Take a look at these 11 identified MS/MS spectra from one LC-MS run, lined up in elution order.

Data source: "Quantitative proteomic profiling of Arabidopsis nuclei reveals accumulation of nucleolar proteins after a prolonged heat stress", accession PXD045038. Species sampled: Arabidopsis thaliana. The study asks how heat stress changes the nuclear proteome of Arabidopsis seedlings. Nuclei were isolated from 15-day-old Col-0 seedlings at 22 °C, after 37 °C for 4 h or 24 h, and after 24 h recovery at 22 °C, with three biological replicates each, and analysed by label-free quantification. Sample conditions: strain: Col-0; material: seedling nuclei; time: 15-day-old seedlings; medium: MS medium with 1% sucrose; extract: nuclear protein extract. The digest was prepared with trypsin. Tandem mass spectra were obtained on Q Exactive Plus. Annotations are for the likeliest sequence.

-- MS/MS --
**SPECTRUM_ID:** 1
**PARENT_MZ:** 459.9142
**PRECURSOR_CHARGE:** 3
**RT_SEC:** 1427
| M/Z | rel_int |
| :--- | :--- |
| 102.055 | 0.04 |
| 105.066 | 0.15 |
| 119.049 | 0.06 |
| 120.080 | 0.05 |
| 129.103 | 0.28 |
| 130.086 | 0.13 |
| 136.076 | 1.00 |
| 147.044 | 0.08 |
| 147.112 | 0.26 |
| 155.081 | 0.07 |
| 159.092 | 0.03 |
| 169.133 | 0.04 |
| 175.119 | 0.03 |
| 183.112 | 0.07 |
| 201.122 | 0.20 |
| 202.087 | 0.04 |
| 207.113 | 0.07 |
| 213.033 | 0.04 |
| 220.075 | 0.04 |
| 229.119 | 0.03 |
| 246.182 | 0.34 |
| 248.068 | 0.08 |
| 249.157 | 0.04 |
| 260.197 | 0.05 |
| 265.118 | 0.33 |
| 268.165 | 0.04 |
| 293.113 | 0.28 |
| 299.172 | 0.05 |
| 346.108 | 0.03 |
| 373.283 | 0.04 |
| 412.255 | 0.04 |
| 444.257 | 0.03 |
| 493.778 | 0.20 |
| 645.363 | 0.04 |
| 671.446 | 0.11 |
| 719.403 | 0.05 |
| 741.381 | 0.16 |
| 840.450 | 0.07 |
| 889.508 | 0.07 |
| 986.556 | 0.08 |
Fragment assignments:
* 147.11 = y1
* 246.18 = y2
* 719.40 = y6
* 889.51 = y8
* 986.56 = y9
* 493.78 = y9²⁺
* 293.11 = b2
* 129.10 = y1-H2O
* 130.09 = y1-NH3
* 265.12 = a2
* 155.08 = internal-PG
* 201.12 = internal-EV-CO
* 229.12 = internal-EV
* 268.17 = internal-PGL
* 102.06 = imm(E)
* 136.08 = imm(Y)
Best candidate: YEVPGLTKEDVK (99%)
Mass error: +1.5 ppm
Bond coverage: 6 of 11
Order not fixed by the main ion series: Y1-E2, G5-L6, T7-D10

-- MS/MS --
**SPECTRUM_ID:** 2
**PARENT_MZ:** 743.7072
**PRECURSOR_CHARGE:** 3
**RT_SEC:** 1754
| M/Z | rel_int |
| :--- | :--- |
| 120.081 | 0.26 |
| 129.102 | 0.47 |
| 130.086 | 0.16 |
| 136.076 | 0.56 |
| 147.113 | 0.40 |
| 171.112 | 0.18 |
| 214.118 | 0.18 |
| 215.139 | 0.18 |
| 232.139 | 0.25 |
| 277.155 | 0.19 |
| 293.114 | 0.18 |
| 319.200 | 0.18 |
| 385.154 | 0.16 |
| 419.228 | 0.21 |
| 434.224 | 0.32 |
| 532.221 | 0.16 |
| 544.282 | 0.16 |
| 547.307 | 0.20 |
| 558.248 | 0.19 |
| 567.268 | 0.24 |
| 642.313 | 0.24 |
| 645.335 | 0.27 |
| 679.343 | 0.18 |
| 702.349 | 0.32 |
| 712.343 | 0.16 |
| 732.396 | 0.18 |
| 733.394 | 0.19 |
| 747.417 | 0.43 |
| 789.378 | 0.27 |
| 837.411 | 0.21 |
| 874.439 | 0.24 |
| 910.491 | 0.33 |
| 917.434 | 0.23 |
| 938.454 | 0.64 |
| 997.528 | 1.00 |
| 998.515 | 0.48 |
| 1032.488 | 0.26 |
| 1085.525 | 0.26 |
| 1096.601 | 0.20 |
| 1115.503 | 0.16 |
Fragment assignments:
* 147.11 = y1
* 319.20 = y3
* 434.22 = y4
* 547.31 = y5
* 747.42 = y7
* 910.49 = y8
* 997.53 = y9
* 1096.60 = y10
* 544.28 = b5
* 645.34 = b6
* 702.35 = b7
* 789.38 = b8
* 917.43 = b9
* 1032.49 = b10
* 567.27 = b11²⁺
* 129.10 = y1-H2O
* 130.09 = y1-NH3
* 712.34 = y13-NH3²⁺
* 1115.50 = b11-H2O
* 558.25 = b11-H2O²⁺
* 136.08 = imm(Y)
Best candidate: RQASTTGSQDTVSYSLLDATK (99%)
Mass error: +3.5 ppm
Bond coverage: 14 of 20
Source protein: DnaJ protein ERDJ3A (ERDJ3A, Q9SR96)
Order not fixed by the main ion series: R1-T5, S15-L16, A19-T20

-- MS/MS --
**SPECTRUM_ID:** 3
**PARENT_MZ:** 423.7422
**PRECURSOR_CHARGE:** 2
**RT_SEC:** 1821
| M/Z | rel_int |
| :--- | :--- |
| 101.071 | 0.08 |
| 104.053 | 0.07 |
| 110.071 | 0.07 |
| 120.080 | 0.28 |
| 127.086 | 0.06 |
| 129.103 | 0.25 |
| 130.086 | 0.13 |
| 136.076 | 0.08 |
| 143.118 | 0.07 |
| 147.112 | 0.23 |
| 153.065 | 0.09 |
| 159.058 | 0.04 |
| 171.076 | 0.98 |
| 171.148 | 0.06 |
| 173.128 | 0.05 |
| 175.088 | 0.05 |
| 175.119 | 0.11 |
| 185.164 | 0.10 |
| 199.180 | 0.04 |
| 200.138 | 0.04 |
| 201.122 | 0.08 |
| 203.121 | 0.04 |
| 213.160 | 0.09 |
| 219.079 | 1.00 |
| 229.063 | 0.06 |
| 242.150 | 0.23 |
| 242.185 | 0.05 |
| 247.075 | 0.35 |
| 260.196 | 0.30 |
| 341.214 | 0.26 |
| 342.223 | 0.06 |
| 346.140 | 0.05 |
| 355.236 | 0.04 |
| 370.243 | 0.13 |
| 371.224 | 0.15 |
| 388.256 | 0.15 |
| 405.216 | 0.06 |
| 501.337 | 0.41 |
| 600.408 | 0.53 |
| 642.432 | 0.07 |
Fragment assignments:
* 147.11 = y1
* 260.20 = y2
* 388.26 = y3
* 501.34 = y4
* 600.41 = y5
* 247.08 = b2
* 346.14 = b3
* 129.10 = y1-H2O
* 130.09 = y1-NH3
* 242.19 = y2-H2O
* 370.24 = y3-H2O
* 371.22 = y3-NH3
* 229.06 = b2-H2O
* 219.08 = a2
* 185.16 = internal-VI-CO
* 213.16 = internal-VI
* 242.15 = internal-IQ
* 101.07 = imm(Q)
* 104.05 = imm(M)
Best candidate: DMVIQLK (99%)
Mass error: +2.1 ppm
Bond coverage: 5 of 6
Order not fixed by the main ion series: D1-M2

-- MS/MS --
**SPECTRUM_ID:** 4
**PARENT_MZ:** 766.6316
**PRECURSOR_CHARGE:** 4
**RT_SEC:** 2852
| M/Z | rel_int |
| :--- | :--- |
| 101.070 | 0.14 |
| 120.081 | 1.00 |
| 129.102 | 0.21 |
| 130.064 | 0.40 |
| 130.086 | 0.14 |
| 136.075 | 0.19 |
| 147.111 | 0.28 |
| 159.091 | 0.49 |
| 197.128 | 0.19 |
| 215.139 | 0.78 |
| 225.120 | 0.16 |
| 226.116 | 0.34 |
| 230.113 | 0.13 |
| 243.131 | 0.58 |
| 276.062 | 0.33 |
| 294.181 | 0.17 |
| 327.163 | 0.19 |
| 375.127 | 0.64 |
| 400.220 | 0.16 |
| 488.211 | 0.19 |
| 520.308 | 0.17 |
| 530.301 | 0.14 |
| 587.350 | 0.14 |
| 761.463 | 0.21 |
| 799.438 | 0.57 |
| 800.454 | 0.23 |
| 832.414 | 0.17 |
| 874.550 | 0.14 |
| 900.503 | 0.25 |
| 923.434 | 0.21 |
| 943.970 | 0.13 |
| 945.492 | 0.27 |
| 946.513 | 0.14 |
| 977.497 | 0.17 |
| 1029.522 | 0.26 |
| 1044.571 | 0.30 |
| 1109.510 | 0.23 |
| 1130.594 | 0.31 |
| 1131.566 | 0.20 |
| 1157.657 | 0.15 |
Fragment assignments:
* 147.11 = y1
* 294.18 = y2
* 197.13 = y3²⁺
* 530.30 = y4
* 799.44 = y7
* 400.22 = y7²⁺
* 900.50 = y8
* 1029.52 = y9
* 1130.59 = y10
* 943.97 = y16²⁺
* 243.13 = b2
* 129.10 = y1-H2O
* 130.09 = y1-NH3
* 225.12 = b2-H2O
* 215.14 = a2
* 226.12 = internal-PQ
* 230.11 = internal-QT
* 327.16 = internal-PQT
* 101.07 = imm(Q)
* 120.08 = imm(F)
* 159.09 = imm(W)
Best candidate: EIFPQTSSSTVNTQLNWTETPTAHVFK (90%)
Mass error: -0.4 ppm
Bond coverage: 10 of 26
Order not fixed by the main ion series: E1-I2, F3-V11, N12-W17, P21-A23

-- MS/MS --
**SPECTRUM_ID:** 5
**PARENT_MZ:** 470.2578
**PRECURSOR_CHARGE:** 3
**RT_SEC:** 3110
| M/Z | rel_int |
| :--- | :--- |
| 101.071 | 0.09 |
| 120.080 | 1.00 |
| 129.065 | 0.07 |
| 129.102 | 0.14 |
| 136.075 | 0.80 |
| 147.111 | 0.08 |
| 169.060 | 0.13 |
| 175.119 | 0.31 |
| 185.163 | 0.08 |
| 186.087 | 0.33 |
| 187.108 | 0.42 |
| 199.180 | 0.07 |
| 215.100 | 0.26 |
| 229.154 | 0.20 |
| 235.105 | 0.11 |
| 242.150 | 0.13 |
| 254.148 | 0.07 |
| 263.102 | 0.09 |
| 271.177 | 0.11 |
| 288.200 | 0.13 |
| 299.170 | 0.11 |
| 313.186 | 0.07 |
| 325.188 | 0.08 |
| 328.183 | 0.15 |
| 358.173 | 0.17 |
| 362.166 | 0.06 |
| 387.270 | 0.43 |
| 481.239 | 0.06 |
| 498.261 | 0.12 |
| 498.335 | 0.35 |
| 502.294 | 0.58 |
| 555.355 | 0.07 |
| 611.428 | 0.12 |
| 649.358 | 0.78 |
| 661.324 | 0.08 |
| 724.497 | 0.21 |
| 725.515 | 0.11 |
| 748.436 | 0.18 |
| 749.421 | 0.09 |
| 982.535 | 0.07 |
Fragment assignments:
* 175.12 = y1
* 288.20 = y2
* 387.27 = y3
* 502.29 = y4
* 649.36 = y5
* 325.19 = y5²⁺
* 748.44 = y6
* 982.54 = y8
* 186.09 = b2
* 299.17 = b3
* 498.26 = b5
* 661.32 = b6
* 169.06 = b2-NH3
* 481.24 = b5-NH3
* 271.18 = a3
* 187.11 = internal-DV-CO
* 215.10 = internal-DV
* 235.11 = internal-AY
* 242.15 = internal-QI
* 263.10 = internal-FD
* 313.19 = internal-IQA
* 328.18 = internal-DVI
* 101.07 = imm(Q)
* 120.08 = imm(F)
* 136.08 = imm(Y)
Best candidate: GQIQAYVFDVIR (99%)
Mass error: +0.4 ppm
Bond coverage: 10 of 11
Order not fixed by the main ion series: G1-Q2

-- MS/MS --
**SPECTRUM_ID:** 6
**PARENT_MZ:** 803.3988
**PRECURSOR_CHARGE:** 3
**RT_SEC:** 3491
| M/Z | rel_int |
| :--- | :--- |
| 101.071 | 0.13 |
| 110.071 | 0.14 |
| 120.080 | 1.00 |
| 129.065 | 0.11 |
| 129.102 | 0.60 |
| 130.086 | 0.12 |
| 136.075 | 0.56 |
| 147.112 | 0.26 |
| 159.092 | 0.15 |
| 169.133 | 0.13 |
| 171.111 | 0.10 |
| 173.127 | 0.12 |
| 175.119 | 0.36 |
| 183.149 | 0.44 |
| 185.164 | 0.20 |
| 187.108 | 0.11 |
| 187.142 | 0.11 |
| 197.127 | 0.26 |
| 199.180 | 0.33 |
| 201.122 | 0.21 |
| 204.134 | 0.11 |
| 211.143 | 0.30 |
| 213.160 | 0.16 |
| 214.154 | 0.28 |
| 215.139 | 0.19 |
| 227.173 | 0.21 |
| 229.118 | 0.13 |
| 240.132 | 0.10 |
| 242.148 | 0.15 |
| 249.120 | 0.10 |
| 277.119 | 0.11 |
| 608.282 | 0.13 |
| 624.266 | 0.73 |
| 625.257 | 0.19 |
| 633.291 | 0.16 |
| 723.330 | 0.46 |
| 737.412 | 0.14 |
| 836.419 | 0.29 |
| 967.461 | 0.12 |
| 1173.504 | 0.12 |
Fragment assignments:
* 175.12 = y1
* 624.27 = y5
* 723.33 = y6
* 836.42 = y7
* 967.46 = y8
* 227.17 = b2
* 199.18 = a2
* 136.08 = imm(Y)
Best candidate: ILPIGGLGEIGM[Oxidation]NC[Carbamidomethyl]MLVGNYDR (85%); alternatively none of these (15%)
Mass error: +2.0 ppm
Bond coverage: 6 of 21
Order not fixed by the main ion series: P3-C14, G18-D21

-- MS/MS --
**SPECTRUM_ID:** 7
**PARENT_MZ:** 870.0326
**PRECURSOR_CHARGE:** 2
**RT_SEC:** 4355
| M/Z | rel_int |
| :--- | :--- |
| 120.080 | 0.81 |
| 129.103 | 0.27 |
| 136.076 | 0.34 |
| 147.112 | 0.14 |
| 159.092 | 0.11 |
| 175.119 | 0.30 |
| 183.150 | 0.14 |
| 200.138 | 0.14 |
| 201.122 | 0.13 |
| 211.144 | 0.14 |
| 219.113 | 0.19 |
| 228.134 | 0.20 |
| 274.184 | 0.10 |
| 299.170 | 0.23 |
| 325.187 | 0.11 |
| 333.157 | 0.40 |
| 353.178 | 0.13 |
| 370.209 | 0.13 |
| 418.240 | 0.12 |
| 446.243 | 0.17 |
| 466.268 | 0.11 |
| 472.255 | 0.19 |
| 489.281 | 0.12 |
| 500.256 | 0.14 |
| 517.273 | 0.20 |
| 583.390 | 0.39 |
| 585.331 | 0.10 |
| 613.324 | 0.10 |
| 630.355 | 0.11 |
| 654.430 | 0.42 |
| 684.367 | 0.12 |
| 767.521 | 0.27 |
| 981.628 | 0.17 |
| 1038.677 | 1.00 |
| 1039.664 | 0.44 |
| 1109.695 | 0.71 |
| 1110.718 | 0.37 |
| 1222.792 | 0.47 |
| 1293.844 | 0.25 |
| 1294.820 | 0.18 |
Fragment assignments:
* 175.12 = y1
* 274.18 = y2
* 583.39 = y5
* 654.43 = y6
* 767.52 = y7
* 981.63 = y9
* 1038.68 = y10
* 1109.70 = y11
* 1222.79 = y12
* 1293.84 = y13
* 219.11 = b2
* 333.16 = b3
* 446.24 = b4
* 517.27 = b5
* 630.36 = b6
* 500.26 = b5-NH3
* 613.32 = b6-NH3
* 684.37 = b7-NH3
* 489.28 = a5
* 183.15 = internal-PL-CO
* 200.14 = internal-NL-CO
* 211.14 = internal-PL
* 228.13 = internal-NL
* 299.17 = internal-ANL
* 370.21 = internal-ANLA
* 120.08 = imm(F)
Best candidate: FANLALAGLTLAPLVVR (99%)
Mass error: +0.1 ppm
Bond coverage: 12 of 16
Order not fixed by the main ion series: F1-A2, L9-T10, P13-V15

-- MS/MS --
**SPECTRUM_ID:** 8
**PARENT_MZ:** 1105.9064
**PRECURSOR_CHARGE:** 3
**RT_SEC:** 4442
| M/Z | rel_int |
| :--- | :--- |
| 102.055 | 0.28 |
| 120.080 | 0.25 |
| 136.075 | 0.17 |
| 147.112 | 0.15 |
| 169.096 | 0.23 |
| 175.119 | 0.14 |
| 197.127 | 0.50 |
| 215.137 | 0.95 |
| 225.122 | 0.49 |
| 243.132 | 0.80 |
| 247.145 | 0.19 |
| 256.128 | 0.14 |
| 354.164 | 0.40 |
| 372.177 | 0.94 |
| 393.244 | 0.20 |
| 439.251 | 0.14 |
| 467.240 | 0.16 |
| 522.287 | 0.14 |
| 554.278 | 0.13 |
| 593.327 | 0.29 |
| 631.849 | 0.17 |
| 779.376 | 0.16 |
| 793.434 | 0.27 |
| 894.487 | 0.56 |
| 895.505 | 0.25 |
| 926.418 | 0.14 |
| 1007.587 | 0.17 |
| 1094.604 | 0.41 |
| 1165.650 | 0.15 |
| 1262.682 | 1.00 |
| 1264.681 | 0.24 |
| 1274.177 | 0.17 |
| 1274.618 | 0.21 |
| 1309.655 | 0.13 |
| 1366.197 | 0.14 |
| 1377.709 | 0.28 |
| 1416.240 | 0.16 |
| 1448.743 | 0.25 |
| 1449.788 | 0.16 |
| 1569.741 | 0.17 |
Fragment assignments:
* 147.11 = y1
* 393.24 = y3
* 197.13 = y3²⁺
* 522.29 = y4
* 593.33 = y5
* 793.43 = y7
* 894.49 = y8
* 1007.59 = y9
* 1094.60 = y10
* 1165.65 = y11
* 1262.68 = y12
* 631.85 = y12²⁺
* 1377.71 = y13
* 1448.74 = y14
* 1416.24 = y26²⁺
* 243.13 = b2
* 372.18 = b3
* 225.12 = b2-H2O
* 354.16 = b3-H2O
* 467.24 = b4-H2O
* 554.28 = b5-H2O
* 102.06 = a1
* 215.14 = a2
* 169.10 = internal-PA
* 256.13 = internal-PAS
* 120.08 = imm(F)
Best candidate: ELEISDQSLLFHQLDVADPASITSLAEFVK (99%)
Mass error: +1.6 ppm
Bond coverage: 15 of 29
Order not fixed by the main ion series: E1-L2, S5-V16, S24-L25, F28-V29

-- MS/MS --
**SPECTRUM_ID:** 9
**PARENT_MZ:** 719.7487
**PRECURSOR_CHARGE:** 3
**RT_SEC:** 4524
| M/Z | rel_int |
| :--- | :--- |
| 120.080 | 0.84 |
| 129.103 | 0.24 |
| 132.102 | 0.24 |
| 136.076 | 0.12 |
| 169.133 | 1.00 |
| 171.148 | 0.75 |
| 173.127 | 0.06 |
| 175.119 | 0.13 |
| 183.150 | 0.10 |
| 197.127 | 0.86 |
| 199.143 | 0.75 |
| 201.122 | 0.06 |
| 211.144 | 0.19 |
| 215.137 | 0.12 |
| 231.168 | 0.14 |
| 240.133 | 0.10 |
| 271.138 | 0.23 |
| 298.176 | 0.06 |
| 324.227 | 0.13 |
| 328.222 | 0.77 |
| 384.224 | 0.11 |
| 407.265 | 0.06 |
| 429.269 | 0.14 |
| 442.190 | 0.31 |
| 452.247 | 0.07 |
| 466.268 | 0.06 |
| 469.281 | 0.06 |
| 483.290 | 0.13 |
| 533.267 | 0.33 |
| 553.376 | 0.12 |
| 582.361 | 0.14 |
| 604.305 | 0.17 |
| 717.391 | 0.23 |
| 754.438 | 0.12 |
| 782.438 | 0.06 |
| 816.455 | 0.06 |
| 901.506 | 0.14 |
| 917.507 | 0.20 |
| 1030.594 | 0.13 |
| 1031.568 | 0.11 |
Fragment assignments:
* 132.10 = y1
* 231.17 = y2
* 328.22 = y3
* 429.27 = y4
* 199.14 = b2
* 469.28 = b5
* 582.36 = b6
* 782.44 = b8
* 452.25 = b5-NH3
* 171.15 = a2
* 754.44 = a8
* 169.13 = internal-PV-CO
* 183.15 = internal-PL-CO
* 197.13 = internal-PV
* 211.14 = internal-PL
* 215.14 = internal-LT
* 271.14 = internal-VGN
* 298.18 = internal-TPV
* 324.23 = internal-PLL
* 384.22 = internal-VGNI
* 120.08 = imm(F)
Best candidate: VVVGNIEAFFSNKPLLTPVL (90%)
Mass error: -0.1 ppm
Bond coverage: 8 of 19
Order not fixed by the main ion series: V3-N5, E7-A8, F9-L16

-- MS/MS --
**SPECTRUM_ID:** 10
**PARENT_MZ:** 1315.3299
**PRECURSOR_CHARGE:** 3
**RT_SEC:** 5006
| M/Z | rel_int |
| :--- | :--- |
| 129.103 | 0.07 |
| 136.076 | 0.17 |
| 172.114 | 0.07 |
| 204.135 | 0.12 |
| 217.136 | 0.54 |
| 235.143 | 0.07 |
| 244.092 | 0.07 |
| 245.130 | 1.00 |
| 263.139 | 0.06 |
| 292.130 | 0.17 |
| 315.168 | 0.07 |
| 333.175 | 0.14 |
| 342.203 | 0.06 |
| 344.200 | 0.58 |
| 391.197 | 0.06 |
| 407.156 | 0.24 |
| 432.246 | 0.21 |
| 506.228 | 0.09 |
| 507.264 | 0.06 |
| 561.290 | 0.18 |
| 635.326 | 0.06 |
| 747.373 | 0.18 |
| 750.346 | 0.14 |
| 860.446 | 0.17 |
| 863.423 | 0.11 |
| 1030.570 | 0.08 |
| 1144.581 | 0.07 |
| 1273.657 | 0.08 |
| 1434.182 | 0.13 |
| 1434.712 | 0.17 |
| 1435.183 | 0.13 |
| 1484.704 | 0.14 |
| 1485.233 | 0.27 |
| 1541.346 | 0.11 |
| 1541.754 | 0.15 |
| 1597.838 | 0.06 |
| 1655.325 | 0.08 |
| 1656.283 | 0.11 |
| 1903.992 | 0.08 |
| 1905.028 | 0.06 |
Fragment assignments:
* 204.14 = y2
* 333.18 = y3
* 432.25 = y4
* 561.29 = y5
* 747.37 = y6
* 860.45 = y7
* 1030.57 = y9
* 1144.58 = y10
* 1273.66 = y11
* 1903.99 = y16
* 1434.18 = y25²⁺
* 1484.70 = y26²⁺
* 1597.84 = y28²⁺
* 1655.33 = y29²⁺
* 245.13 = b2
* 344.20 = b3
* 507.26 = b4
* 635.33 = b5
* 750.35 = b6
* 863.42 = b7
* 129.10 = y1-H2O
* 315.17 = y3-H2O
* 217.14 = a2
* 235.14 = internal-VY-CO
* 244.09 = internal-QD
* 263.14 = internal-VY
* 292.13 = internal-YQ
* 342.20 = internal-DLL
* 391.20 = internal-VYQ
* 407.16 = internal-YQD
* 506.23 = internal-VYQD
* 136.08 = imm(Y)
Best candidate: MLVYQDLLTGDELLSDSFPYKEIENGILWEVEGK (99%)
Mass error: +4.8 ppm
Bond coverage: 18 of 33
Order not fixed by the main ion series: M1-L2, G10-F18, P19-I23, G26-I27, G33-K34

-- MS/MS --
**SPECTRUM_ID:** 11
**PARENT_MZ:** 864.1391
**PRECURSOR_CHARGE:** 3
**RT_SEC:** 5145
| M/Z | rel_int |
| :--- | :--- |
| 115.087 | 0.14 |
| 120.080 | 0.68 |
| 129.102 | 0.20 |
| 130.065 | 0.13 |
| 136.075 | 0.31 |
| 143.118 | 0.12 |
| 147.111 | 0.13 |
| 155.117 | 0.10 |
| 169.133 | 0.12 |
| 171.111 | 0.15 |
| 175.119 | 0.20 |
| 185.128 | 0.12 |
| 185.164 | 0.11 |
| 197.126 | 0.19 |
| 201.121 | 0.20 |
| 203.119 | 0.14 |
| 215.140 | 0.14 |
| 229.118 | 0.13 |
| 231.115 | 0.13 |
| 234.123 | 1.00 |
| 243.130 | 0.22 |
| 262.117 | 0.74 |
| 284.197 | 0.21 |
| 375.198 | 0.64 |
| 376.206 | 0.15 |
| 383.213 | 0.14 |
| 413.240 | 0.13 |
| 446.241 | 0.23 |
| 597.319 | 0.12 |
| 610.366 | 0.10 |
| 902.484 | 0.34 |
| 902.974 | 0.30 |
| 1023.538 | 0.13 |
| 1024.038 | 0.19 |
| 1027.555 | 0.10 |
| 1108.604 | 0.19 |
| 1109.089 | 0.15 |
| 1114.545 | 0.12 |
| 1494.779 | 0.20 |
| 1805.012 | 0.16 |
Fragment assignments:
* 175.12 = y1
* 1108.60 = y8
* 1494.78 = y12
* 902.48 = y15²⁺
* 1023.54 = y17²⁺
* 262.12 = b2
* 375.20 = b3
* 446.24 = b4
* 234.12 = a2
* 143.12 = internal-AV-CO
* 169.13 = internal-PV-CO
* 171.11 = internal-AV
* 185.13 = internal-IA
* 197.13 = internal-PV
* 215.14 = internal-TL
* 284.20 = internal-IAV
* 413.24 = internal-AVLE
* 120.08 = imm(F)
* 136.08 = imm(Y)
* 1024.04 = y17²⁺+i
Best candidate: NFIAVLEPVIGEAEKEYWTLLR (90%)
Mass error: +4.3 ppm
Bond coverage: 8 of 21
Source protein: La protein 1 (LA1, Q93ZV7)
Order not fixed by the main ion series: N1-F2, L6-E7, P8-I10, G11-E14, K15-L21